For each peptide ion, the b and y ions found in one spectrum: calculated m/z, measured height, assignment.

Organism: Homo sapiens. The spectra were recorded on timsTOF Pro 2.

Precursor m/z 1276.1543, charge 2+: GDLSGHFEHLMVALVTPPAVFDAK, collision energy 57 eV
(333.1768, 515) "y3"
(480.2453, 408) "y4"
(567.2521, 320) "b6"
(579.3137, 379) "y5"
(650.3508, 301) "y6"
(714.3206, 864) "b7"
(747.4036, 583) "y7"
(843.3632, 1000) "b8"
(844.4564, 859) "y8"
(945.5040, 607) "y9"
(980.4221, 243) "b9"
(1044.5724, 296) "y10"
(1093.5061, 296) "b10"
(1157.6565, 311) "y11"
(1224.5466, 694) "b11"
(1228.6936, 277) "y12"
(1323.6150, 131) "b12"
(1327.7620, 252) "y13"
(1507.7362, 214) "b14"
(1606.8046, 315) "b15"

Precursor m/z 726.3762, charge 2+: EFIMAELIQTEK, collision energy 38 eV
(377.2031, 710) "y3"
(390.2024, 658) "b3"
(505.2617, 411) "y4"
(618.3457, 1000) "y5"
(721.3225, 379) "b6"
(731.4298, 653) "y6"
(860.4724, 347) "y7"
(931.5095, 347) "y8"
(1062.5499, 490) "y9"
(1175.6340, 337) "y10"

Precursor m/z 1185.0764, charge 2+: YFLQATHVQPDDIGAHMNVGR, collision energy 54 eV
(311.1390, 1000) "b2"
(445.2518, 979) "y4"
(623.3188, 62) "b5"
(713.3511, 310) "y6"
(841.4097, 689) "y8"
(861.4254, 931) "b7"
(954.4938, 524) "y9"
(960.4938, 462) "b8"
(1069.5208, 359) "y10"
(1088.5524, 490) "b9"
(1184.5477, 600) "y11"
(1185.6051, 821) "b10"